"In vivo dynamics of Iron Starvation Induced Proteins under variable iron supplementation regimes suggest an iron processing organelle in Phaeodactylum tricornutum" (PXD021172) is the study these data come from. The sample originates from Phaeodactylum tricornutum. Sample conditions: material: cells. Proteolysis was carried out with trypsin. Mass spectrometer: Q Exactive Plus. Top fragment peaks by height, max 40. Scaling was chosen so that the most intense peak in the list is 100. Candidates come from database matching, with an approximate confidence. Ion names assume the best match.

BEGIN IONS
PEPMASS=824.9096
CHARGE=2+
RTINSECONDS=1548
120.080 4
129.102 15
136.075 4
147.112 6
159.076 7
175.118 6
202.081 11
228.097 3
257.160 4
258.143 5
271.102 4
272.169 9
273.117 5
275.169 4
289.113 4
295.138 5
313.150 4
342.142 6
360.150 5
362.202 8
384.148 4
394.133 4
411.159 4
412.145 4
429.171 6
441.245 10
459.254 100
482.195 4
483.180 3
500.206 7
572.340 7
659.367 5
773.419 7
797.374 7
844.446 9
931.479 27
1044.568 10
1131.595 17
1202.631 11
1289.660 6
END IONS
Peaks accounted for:
147.112 → y1
275.169 → y2
362.202 → y3
459.254 → y4
572.340 → y5
659.367 → y6
773.419 → y7
844.446 → y8
931.479 → y9
1044.568 → y10
1131.595 → y11
1202.631 → y12
1289.660 → y13
159.076 → b2
273.117 → b3
360.150 → b4
129.102 → y1-H2O
257.160 → y2-H2O
258.143 → y2-NH3
441.245 → y4-H2O
342.142 → b4-H2O
429.171 → b5-H2O
500.206 → b6-H2O
202.081 → int(SN)
271.102 → int(SNS-H2O)
289.113 → int(SNS)
295.138 → int(PSQ-H2O)
313.150 → int(PSQ)
Best candidate: ASNSSASLSANSLPSQK (prob. 99%)
Modified residues: none
Calculated mass: 1647.8064 Da
Mass error: -1.1 ppm
Bonds covered: 15 of 16
Protein: Conserved oligomeric Golgi complex subunit 5 helical domain-containing protein (PTTT1_LOCUS2179, A0A8J9RZ74)
Residues: 11-27
Species: Phaeodactylum tricornutum
Precursor neutral mass: 1647.805 Da
Order not fixed by the main ion series: A1-S2